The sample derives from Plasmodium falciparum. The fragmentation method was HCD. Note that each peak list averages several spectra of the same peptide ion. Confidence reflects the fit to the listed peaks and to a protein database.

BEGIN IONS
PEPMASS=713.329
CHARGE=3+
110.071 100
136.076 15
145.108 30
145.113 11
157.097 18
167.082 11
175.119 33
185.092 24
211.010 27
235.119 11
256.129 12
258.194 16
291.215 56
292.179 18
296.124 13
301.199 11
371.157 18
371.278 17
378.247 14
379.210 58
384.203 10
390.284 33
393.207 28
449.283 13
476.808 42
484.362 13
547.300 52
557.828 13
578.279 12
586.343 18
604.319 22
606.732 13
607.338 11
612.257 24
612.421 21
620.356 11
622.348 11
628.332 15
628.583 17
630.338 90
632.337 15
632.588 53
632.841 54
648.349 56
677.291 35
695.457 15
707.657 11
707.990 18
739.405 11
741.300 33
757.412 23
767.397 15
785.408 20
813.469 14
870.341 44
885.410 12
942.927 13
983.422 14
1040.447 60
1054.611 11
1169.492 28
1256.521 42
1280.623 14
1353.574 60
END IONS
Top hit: (+144.10)-FSPATHPSEGLEENYC(+57.02)R (prob. 99%)
PTMs: an iTRAQ 4-plex tag on the N-terminus and carbamidomethylation on C16 | Elemental formula: C89[13C]3H136N25[15N]O31S | Calculated monoisotopic mass: 2136.9657 Da | Explained intensity: 63% | Cleavages seen: 13 of 16 | Order not fixed by the main ion series: P3-A4, N14-C16
Assignments: immonium H = 110.071; immonium Y = 136.076; whole tag = 145.108; internal-SP-28 = 157.097; internal-SP-18 = 167.082; y1 = 175.119; internal-SP = 185.092; internal-HP = 235.119; internal-SPA = 256.129; b1 = 292.179; y5^2 = 371.157; b2 = 379.210; b6-18^2 = 384.203; b6^2 = 393.207; b4 = 547.300; b10^2 = 578.279; y4 = 612.257; a5 = 620.356; b5-18 = 630.338; b5 = 648.349; y11^2 = 677.291; precursor-17^3 = 707.657; precursor-17^3 iso1 = 707.990; y5 = 741.300; a6 = 757.412; b6-18 = 767.397; b6 = 785.408; y6 = 870.341; y7 = 983.422; y8 = 1040.447; y9 = 1169.492; y10 = 1256.521; y11 = 1353.574